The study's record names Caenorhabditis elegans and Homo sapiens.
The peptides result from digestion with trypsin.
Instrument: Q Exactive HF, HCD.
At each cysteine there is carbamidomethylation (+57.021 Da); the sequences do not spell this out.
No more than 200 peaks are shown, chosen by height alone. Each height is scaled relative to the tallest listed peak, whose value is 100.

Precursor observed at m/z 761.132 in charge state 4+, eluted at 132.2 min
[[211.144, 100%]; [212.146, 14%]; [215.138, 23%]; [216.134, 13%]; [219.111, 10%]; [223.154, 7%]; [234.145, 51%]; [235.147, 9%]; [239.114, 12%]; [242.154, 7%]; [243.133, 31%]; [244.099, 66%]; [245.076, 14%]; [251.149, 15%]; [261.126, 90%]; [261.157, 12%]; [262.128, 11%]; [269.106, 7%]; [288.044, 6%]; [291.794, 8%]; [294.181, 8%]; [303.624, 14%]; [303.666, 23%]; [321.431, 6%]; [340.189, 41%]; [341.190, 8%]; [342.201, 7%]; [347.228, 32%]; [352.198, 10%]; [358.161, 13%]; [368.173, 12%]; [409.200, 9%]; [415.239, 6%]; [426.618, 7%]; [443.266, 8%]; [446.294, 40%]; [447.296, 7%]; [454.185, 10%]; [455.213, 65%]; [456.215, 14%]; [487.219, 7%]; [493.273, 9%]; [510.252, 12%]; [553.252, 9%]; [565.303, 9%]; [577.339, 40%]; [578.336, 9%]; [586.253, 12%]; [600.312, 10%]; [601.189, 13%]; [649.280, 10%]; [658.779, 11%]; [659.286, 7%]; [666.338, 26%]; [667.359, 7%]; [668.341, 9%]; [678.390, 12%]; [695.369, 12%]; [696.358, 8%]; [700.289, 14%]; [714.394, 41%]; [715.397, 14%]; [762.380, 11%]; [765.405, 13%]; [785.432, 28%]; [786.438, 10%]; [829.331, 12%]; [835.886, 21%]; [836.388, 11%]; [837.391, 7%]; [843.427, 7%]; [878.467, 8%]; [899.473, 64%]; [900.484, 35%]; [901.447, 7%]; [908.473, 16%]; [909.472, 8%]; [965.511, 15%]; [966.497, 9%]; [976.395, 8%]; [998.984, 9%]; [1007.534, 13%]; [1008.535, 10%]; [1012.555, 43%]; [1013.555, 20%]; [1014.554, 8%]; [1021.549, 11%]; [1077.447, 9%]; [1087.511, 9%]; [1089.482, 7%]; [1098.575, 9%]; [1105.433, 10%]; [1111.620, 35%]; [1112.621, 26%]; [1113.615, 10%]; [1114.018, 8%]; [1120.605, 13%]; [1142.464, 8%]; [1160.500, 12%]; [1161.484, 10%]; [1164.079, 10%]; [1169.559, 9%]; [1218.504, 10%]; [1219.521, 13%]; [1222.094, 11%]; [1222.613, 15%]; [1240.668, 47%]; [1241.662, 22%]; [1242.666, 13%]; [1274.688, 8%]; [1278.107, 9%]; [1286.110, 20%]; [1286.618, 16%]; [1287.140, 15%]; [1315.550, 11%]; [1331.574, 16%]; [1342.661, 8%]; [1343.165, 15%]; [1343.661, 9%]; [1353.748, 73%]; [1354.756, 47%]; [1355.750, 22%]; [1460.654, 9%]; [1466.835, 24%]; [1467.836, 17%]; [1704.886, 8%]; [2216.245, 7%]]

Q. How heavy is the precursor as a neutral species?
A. Evaluating 4 × (m/z − 1.00728) gives 3040.499 Da.

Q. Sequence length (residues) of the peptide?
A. Length: 26 residues.

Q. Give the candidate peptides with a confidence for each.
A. IM(+15.99)PLEDMNEFTTHILEVINAHMVLSK
P(correct): 0.99

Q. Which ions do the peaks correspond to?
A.
211.14  internal-PL
212.15  internal-PL isotope
215.14  y(4)-NH3++
216.13  y(2)-H2O+
223.15  internal-HI-CO
234.15  y(2)+
235.15  y(2)+ isotope
239.11  internal-TH
243.13  internal-LE
245.08  internal-ED
251.15  internal-HI
261.13  b(2)+
262.13  b(2)+ isotope
269.11  internal-HM
294.18  b(3)-CH4SO+
342.20  internal-LEV
347.23  y(3)+
352.20  internal-THI
358.16  internal-LED
368.17  internal-HMV
446.29  y(4)+
447.30  y(4)+ isotope
454.19  internal-NAHM
455.21  internal-PLED
456.22  internal-PLED isotope
487.22  internal-M(+15.99)PLE
493.27  internal-HILE
577.34  y(5)+
586.25  internal-PLEDM
600.31  b(5)+
714.39  y(6)+
715.40  y(6)+ isotope
785.43  y(7)+
786.44  y(7)+ isotope
835.89  b(14)-H2O++
836.39  b(14)-H2O++ isotope
899.47  y(8)+
900.48  y(8)+ isotope
1012.56  y(9)+
1013.56  y(9)+ isotope
1014.55  y(9)+ 2nd isotope
1098.58  y(19)++
1111.62  y(10)+
1112.62  y(10)+ isotope
1113.62  y(10)+ 2nd isotope
1164.08  y(20)++
1218.50  b(10)-H2O+
1240.67  y(11)+
1241.66  y(11)+ isotope
1242.67  y(11)+ 2nd isotope
1342.66  y(23)++
1343.17  y(23)++ isotope
1343.66  y(23)++ 2nd isotope
1353.75  y(12)+
1354.76  y(12)+ isotope
1355.75  y(12)+ 2nd isotope
1466.84  y(13)+
1467.84  y(13)+ isotope